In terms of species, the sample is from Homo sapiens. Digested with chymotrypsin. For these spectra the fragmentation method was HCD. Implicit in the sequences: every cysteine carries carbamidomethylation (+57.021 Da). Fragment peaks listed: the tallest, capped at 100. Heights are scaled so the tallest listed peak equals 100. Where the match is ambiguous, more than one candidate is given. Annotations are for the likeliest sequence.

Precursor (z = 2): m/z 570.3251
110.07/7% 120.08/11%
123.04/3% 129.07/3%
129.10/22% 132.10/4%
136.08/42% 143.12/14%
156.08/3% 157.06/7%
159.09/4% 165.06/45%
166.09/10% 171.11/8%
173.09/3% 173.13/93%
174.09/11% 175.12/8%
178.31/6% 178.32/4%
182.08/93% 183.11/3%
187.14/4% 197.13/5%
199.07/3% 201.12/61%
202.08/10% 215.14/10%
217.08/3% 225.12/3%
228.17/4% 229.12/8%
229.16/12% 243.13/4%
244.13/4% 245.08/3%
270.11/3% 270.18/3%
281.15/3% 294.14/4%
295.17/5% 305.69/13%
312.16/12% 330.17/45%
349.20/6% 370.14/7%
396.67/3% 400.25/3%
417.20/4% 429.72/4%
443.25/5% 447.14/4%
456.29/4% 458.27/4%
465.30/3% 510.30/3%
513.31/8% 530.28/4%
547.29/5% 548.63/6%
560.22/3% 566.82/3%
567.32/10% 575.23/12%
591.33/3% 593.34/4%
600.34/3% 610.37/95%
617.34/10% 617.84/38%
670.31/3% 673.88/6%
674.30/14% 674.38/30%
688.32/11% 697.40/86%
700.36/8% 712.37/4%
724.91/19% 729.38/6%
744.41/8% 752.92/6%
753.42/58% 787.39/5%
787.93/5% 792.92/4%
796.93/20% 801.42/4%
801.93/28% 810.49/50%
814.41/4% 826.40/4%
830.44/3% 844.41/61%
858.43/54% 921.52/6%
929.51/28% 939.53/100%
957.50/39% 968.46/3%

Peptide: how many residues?
It has 11 residues.

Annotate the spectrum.
456.29 is y4+; 513.31 is y5+ +G; 610.37 is y6+ +P; 305.69 is y6++; 697.40 is y7+ +S; 349.20 is y7++; 810.49 is y8+ +I; 939.53 is y9+ +E; 201.12 is b2+ +TV; 330.17 is b3+ +E; 443.25 is b4+ +I; 530.28 is b5+ +S; 593.34 is y6-NH3+; 921.52 is y9-H2O+; 183.11 is b2-H2O+; 312.16 is b3-H2O+; 173.13 is a2+

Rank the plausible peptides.
TVEISPGPRIA 0.99

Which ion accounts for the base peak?
The signal at m/z 939.53 is annotated y9+: the last 9 residues (EISPGPRIA), charge 1+.

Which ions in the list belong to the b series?
b2, b3, b4 and b5.

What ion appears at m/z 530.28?
Ion: b5+. m/z: 530.28. Corresponds to the first 5 residues (TVEIS), charge 1+.

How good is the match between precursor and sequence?
Since the calculated m/z is 570.3246, the error works out to +0.9 ppm.